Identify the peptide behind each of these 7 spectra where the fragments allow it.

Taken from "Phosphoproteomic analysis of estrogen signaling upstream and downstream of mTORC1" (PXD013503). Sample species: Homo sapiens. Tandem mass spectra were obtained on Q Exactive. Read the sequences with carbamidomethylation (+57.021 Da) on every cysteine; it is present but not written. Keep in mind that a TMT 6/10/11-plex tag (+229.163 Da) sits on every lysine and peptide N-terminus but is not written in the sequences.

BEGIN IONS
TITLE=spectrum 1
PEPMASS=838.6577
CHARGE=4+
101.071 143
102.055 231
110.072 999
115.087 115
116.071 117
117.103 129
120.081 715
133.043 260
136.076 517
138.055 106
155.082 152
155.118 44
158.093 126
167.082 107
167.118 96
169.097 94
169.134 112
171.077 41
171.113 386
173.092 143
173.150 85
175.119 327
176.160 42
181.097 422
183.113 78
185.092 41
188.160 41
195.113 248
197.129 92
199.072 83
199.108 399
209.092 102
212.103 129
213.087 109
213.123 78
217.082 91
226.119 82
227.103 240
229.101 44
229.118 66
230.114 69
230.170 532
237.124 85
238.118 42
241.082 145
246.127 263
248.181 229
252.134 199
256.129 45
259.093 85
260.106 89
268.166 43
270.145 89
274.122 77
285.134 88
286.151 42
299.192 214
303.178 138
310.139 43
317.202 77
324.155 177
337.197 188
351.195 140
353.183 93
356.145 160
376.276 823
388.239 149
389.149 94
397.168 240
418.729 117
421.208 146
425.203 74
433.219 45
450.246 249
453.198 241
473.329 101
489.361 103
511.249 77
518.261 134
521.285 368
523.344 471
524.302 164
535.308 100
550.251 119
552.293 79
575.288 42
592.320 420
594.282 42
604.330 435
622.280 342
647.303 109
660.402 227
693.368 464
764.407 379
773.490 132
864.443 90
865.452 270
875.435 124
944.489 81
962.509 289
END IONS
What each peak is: none
Call: no confident match

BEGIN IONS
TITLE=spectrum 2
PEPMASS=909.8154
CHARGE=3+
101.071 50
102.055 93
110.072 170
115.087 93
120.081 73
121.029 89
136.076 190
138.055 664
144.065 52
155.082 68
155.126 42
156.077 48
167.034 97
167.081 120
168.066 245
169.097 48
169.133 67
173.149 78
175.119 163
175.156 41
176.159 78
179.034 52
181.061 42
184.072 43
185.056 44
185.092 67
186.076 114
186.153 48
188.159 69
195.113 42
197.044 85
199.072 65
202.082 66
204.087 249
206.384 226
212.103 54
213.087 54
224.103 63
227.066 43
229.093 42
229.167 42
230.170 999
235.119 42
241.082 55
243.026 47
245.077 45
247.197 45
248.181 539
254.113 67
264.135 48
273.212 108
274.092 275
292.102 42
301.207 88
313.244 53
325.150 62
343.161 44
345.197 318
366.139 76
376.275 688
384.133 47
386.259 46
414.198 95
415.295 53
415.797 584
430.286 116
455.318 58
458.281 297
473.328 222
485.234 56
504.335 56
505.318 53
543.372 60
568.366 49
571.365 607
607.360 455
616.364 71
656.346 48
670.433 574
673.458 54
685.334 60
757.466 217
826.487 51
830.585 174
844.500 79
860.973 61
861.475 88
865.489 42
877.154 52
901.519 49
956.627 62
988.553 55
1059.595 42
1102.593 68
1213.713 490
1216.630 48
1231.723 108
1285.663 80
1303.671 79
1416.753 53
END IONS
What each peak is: 376.275 -> y1; 830.585 -> y3; 415.797 -> y3^2; 656.346 -> y7^2; 345.197 -> b1; 458.281 -> b2; 571.365 -> b3; 670.433 -> b4; 757.466 -> b5; 844.500 -> b6; 901.519 -> b7; 988.553 -> b8; 1102.593 -> b9; 1216.630 -> b10; 1303.671 -> b11; 1416.753 -> b12; 956.627 -> y5-H3PO4; 1213.713 -> y7-H3PO4; 607.360 -> y7-H3PO4^2; 826.487 -> b6-H2O; 1285.663 -> b11-H2O; 430.286 -> a2; 543.372 -> a3; 877.154 -> parent-H3PO4^3; 184.072 -> int(SN-H2O); 202.082 -> int(SN); 229.093 -> int(NN); 455.318 -> int(PK); 230.170 -> tag ion
Call: DLLVSSGSNNSLPCGS(ph)PKK (99%)

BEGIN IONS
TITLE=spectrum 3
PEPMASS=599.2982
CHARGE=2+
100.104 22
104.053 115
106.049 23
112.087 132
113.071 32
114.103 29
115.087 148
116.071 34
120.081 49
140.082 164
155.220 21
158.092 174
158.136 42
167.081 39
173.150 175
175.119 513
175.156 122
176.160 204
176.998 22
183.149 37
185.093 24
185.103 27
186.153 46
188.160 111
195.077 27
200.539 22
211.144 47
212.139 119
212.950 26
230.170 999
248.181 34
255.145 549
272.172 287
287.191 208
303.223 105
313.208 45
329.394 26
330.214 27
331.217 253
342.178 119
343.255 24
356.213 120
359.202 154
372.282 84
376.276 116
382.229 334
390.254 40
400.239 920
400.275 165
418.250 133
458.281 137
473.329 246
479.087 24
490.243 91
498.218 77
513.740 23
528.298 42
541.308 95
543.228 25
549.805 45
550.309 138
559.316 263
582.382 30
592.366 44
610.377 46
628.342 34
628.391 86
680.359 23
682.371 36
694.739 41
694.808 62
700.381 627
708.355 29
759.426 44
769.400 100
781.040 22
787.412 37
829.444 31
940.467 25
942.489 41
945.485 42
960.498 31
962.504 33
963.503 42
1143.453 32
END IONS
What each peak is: 175.119 -> y1; 272.172 -> y2; 359.202 -> y3; 490.243 -> y4; 700.381 -> y6; 331.217 -> b1; 498.218 -> b2; 708.355 -> b4; 158.092 -> y1-NH3; 255.145 -> y2-NH3; 342.178 -> y3-NH3; 682.371 -> y6-H2O; 769.400 -> y7-H3PO4; 400.239 -> b2-H3PO4; 610.377 -> b4-H3PO4; 303.223 -> a1; 680.359 -> a4; 550.309 -> parent-H3PO4^2; 167.081 -> int(SP-H2O); 183.149 -> int(PI-CO); 185.093 -> int(SP); 211.144 -> int(PI); 104.053 -> imm M; 112.087 -> imm R-NH3; 230.170 -> tag ion
Call: TS(ph)PIMSPR (98%)

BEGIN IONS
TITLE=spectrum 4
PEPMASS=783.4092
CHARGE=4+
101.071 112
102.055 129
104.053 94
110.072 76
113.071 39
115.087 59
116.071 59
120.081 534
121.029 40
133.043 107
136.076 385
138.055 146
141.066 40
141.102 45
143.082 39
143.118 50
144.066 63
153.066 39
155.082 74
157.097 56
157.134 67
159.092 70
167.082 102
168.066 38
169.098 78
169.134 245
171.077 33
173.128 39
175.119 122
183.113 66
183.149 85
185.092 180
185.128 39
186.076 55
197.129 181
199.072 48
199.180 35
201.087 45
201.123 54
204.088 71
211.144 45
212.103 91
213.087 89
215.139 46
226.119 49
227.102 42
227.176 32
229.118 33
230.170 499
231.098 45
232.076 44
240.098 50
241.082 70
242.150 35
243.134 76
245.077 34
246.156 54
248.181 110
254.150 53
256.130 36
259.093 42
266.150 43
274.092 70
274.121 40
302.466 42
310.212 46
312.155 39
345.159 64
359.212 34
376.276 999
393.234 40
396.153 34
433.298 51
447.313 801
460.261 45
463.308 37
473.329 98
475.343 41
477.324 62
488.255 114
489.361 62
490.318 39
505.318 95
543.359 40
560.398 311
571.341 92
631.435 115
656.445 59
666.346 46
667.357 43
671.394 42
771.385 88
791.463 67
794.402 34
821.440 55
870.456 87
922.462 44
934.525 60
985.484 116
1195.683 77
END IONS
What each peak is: none
Call: no reliable match

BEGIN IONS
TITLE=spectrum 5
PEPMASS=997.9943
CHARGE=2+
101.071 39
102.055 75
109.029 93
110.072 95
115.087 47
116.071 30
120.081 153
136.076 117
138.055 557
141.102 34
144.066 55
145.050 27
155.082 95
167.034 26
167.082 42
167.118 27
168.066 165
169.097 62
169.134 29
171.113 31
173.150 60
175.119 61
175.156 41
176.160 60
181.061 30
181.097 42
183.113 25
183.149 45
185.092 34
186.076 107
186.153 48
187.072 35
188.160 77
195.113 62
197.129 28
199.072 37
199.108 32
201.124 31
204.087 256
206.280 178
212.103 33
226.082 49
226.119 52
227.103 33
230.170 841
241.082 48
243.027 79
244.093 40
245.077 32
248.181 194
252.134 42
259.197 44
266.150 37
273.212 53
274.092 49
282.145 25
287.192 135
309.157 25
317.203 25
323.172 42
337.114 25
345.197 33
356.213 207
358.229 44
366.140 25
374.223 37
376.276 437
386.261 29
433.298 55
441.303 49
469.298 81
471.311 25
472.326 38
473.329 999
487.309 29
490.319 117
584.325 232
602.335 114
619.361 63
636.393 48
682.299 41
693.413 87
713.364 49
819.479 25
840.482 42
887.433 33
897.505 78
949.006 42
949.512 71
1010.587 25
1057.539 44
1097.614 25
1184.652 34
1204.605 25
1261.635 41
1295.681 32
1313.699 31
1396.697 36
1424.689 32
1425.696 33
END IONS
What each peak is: 376.276 -> y1; 473.329 -> y2; 636.393 -> y3; 693.413 -> y4; 840.482 -> y5; 897.505 -> y6; 1010.587 -> y7; 1097.614 -> y8; 1184.652 -> y9; 1313.699 -> y10; 287.192 -> b1; 682.299 -> b4; 619.361 -> y3-NH3; 1295.681 -> y10-H2O; 356.213 -> b2-H3PO4; 469.298 -> b3-H3PO4; 584.325 -> b4-H3PO4; 713.364 -> b5-H3PO4; 887.433 -> b7-H3PO4; 1057.539 -> b9-H3PO4; 1204.605 -> b10-H3PO4; 1261.635 -> b11-H3PO4; 1424.689 -> b12-H3PO4; 259.197 -> a1; 949.006 -> parent-H3PO4^2; 102.055 -> imm E; 120.081 -> imm F; 136.076 -> imm Y; 230.170 -> tag ion; 949.512 -> parent-H3PO4^2 iso1; 1425.696 -> b12-H3PO4 iso1
Call: GS(ph)LDESSLGFGYPK (99%)

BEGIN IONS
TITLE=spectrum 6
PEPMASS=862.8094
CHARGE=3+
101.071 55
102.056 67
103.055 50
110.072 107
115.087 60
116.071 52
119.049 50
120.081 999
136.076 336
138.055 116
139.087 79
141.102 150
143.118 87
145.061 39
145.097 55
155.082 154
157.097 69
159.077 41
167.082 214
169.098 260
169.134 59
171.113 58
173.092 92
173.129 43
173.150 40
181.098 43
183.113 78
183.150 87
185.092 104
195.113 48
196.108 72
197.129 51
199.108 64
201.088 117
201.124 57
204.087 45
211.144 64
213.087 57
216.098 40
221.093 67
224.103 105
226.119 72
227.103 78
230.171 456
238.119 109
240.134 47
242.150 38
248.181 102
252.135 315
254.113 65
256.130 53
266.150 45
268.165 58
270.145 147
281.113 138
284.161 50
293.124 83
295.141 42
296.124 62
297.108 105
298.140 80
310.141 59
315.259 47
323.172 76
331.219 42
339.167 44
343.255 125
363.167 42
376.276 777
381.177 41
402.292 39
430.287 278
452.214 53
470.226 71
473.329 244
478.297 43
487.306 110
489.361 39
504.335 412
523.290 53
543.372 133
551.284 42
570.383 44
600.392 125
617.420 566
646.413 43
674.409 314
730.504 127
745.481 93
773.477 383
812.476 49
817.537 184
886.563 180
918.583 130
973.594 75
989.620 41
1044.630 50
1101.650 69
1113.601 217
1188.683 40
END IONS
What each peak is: none
Call: unknown

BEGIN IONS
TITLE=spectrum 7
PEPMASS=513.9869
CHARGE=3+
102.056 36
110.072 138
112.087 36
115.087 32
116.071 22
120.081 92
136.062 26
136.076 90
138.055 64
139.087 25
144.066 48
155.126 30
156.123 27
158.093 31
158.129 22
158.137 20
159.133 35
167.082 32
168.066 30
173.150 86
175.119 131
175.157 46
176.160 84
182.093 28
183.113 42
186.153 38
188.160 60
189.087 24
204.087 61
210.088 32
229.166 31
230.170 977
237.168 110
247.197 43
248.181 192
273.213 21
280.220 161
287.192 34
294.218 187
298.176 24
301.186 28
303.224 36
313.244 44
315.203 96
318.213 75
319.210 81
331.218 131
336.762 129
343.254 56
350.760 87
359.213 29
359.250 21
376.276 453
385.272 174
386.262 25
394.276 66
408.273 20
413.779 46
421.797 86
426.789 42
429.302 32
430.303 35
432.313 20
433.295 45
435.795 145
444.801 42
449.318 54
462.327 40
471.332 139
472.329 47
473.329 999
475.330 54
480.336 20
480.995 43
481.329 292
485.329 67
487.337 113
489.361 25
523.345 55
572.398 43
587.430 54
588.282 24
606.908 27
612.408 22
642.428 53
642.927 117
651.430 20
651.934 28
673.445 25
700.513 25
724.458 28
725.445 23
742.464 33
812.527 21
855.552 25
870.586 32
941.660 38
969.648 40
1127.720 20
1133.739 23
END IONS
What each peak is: 376.276 -> y1; 473.329 -> y2; 237.168 -> y2^2; 572.398 -> y3; 673.445 -> y4; 587.430 -> b1; 294.218 -> b1^2; 700.513 -> b2; 350.760 -> b2^2; 359.250 -> y1-NH3; 742.464 -> y5-H3PO4; 855.552 -> y6-H3PO4; 385.272 -> b3-H3PO4^2; 870.586 -> b4-H3PO4; 435.795 -> b4-H3PO4^2; 969.648 -> b5-H3PO4; 485.329 -> b5-H3PO4^2; 481.329 -> parent-H3PO4^3; 298.176 -> int(TVP); 230.170 -> tag ion
Call: KLS(ph)TVPK (95%)